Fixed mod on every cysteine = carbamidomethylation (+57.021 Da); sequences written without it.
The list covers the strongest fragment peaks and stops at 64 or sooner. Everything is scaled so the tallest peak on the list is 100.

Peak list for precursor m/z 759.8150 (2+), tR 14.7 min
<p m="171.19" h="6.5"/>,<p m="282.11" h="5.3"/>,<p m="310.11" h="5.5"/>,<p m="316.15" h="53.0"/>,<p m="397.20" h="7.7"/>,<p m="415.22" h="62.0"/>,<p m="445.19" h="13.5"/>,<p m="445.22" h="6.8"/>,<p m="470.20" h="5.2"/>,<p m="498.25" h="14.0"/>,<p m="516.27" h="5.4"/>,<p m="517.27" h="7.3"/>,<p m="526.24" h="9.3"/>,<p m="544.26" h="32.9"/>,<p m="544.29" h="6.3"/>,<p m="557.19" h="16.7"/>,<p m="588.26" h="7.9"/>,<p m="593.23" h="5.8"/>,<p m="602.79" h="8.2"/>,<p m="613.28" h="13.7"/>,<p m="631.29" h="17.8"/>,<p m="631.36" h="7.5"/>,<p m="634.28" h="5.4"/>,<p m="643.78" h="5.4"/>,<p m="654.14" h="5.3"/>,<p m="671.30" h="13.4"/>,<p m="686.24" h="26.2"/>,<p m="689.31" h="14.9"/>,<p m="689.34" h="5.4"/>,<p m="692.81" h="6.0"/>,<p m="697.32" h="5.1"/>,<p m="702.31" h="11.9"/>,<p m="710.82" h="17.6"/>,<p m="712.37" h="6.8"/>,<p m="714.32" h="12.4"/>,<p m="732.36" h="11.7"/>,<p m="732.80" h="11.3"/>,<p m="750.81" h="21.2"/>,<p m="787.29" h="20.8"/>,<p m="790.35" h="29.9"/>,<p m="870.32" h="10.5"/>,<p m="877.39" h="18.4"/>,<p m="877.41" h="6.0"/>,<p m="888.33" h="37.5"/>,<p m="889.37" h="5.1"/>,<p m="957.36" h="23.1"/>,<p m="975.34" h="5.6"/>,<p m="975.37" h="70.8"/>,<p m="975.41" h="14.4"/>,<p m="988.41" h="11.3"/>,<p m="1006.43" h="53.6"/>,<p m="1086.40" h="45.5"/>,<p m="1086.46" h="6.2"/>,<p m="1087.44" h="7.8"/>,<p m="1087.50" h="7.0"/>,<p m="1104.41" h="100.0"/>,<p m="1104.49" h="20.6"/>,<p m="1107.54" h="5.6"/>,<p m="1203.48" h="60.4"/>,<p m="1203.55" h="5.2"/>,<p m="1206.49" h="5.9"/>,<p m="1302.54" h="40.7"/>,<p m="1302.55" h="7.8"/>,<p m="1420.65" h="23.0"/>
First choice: SEVVESTTES(ph)QDK
Certainty: confident
Chemical formula: C57H96N15O31P; Calculated mass: 1517.6134 Da; Precursor mass error: +1.3 ppm; Bonds covered: 8 of 12; Species: Homo sapiens; Measured neutral mass: 1517.615 Da
Peak labels:
316.15,b3
397.20,b4-H2O
415.22,b4
526.24,b5-H2O
544.26,b5
557.19,y4
588.26,y5-H3PO4
602.79,y11-H3PO4++
613.28,b6-H2O
631.29,b6
686.24,y5
689.31,y6-H3PO4
710.82,prec-H3PO4++
750.81,prec-H2O++
787.29,y6
790.35,y7-H3PO4
870.32,y7-H2O
877.39,y8-H3PO4
888.33,y7
957.36,y8-H2O
975.37,y8
1006.43,y9-H3PO4
1086.40,y9-H2O
1104.41,y9
1203.48,y10
1302.54,y11

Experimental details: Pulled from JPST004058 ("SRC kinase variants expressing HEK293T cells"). The sample was obtained from Homo sapiens. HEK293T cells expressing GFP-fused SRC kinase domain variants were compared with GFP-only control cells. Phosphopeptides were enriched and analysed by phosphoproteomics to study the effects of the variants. Sample details: strain: HEK293T; material: cell lysate; extract: TiO2 phosphopeptide enrichment. Enzymatic digestion was performed using trypsin.